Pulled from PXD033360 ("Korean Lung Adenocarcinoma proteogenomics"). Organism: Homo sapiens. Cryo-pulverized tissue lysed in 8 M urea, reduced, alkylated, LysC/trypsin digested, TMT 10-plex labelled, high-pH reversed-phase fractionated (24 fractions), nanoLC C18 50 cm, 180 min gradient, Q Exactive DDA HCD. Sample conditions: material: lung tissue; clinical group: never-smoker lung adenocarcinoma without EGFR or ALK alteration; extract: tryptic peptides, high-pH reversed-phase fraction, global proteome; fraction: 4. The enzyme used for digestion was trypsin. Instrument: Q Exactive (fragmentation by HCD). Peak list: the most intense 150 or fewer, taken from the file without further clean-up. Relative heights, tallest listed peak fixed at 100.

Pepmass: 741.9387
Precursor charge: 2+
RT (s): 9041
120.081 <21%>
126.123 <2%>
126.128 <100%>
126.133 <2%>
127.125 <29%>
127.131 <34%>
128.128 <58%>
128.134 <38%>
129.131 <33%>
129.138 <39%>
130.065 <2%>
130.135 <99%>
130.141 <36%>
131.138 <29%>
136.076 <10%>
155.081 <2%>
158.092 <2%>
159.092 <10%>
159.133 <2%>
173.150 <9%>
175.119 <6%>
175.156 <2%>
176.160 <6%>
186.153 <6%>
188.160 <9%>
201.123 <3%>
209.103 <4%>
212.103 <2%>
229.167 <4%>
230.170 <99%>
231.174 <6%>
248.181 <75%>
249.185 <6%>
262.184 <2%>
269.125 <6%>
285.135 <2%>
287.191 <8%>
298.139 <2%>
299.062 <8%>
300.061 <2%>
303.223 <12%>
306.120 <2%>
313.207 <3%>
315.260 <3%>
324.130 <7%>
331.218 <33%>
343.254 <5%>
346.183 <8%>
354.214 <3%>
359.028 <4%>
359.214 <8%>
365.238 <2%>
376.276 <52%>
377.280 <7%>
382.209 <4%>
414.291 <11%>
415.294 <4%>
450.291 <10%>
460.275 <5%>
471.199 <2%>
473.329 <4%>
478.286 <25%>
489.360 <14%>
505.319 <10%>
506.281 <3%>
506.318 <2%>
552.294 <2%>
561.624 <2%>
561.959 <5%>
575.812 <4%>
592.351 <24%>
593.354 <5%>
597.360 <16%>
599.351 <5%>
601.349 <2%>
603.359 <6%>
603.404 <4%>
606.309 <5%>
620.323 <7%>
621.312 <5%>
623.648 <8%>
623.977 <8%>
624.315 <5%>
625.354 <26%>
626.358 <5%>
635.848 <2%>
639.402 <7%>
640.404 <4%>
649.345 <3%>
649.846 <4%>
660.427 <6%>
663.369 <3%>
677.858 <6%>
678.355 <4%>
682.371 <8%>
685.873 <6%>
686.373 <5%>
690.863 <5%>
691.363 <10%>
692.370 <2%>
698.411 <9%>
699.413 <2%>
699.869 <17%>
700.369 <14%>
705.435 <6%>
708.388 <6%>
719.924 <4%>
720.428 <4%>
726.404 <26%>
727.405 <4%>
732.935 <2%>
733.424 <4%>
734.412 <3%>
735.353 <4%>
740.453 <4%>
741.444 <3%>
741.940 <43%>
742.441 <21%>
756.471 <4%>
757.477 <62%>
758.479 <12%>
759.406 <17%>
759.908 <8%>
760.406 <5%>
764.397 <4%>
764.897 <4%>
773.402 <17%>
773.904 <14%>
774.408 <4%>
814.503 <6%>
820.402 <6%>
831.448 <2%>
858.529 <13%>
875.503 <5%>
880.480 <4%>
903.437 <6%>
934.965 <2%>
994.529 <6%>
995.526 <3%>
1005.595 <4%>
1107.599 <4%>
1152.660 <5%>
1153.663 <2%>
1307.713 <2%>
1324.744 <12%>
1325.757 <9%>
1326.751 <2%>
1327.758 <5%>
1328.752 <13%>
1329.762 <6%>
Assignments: y1 (376.276) | y2 (489.360) | y3 (603.404) | y4 (660.427) | y5 (757.477) | y6 (858.529) | y7 (1005.595) | y8 (1152.660) | b1 (331.218) | b2 (478.286) | b3 (625.354) | b4 (726.404) | b6 (880.480) | b7 (994.529) | b8 (1107.599) | b2-18 (460.275) | b4-18 (708.388) | a1 (303.223) | a2 (450.291) | a3 (597.360) | a4 (698.411) | precursor-18(2+) (732.935) | precursor-17(2+) (733.424) | precursor(2+) (741.940) | PGN internal (269.125) | PGNL internal (382.209) | F immonium (120.081) | tag ion (230.170) | tag reporter (126.123) | tag reporter (126.128) | tag reporter (126.133) | tag reporter (127.125) | tag reporter (127.131) | tag reporter (128.128) | tag reporter (128.134) | tag reporter (129.131) | tag reporter (129.138) | tag reporter (130.135) | tag reporter (130.141) | tag reporter (131.138) | tag ion isotope (231.174) | y1 isotope (377.280) | b3 isotope (626.358) | a4 isotope (699.413) | b4 isotope (727.405) | precursor(2+) isotope (742.441) | y5 isotope (758.479) | b7 isotope (995.526) | y8 isotope (1153.663)
Peptide candidates:
1. (tmt)-TFFTPGNLK(tmt): 0.99
Chemical formula: C65[13C]8H113N13[15N]2O17; Calculated monoisotopic mass: 1481.8648 Da; Explained intensity: 63%; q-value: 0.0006; From protein: Probable ATP-dependent RNA helicase DDX17 (DDX17, Q92841); Protein positions: 520-528; Organism: Homo sapiens; Observed mass: 1481.863 Da; Peptide ends: one end was not made by the enzyme; Residues whose order the peaks leave open: none